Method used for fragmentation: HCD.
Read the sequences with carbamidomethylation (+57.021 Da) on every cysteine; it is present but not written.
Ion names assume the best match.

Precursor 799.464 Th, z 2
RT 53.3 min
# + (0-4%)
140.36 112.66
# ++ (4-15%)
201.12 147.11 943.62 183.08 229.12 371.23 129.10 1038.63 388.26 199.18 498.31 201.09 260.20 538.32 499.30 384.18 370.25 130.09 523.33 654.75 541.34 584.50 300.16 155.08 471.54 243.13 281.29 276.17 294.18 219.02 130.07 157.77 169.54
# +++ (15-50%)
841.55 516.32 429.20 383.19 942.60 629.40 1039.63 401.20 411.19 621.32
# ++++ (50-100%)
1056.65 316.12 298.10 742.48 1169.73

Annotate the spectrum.
147.11 [y1] | 260.20 [y2] | 388.26 [y3] | 516.32 [y4] | 629.40 [y5] | 742.48 [y6] | 841.55 [y7] | 942.60 [y8] | 1056.65 [y9] | 1169.73 [y10] | 201.09 [b2] | 316.12 [b3] | 429.20 [b4] | 129.10 [y1-H2O] | 130.09 [y1-NH3] | 370.25 [y3-H2O] | 371.23 [y3-NH3] | 498.31 [y4-H2O] | 1038.63 [y9-H2O] | 1039.63 [y9-NH3] | 183.08 [b2-H2O] | 298.10 [b3-H2O] | 411.19 [b4-H2O] | 401.20 [a4] | 201.12 [internal-TV] | 229.12 [internal-DI] | 300.16 [internal-ADI]

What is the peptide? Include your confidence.
- EADILNTVLLQQLK, 0.99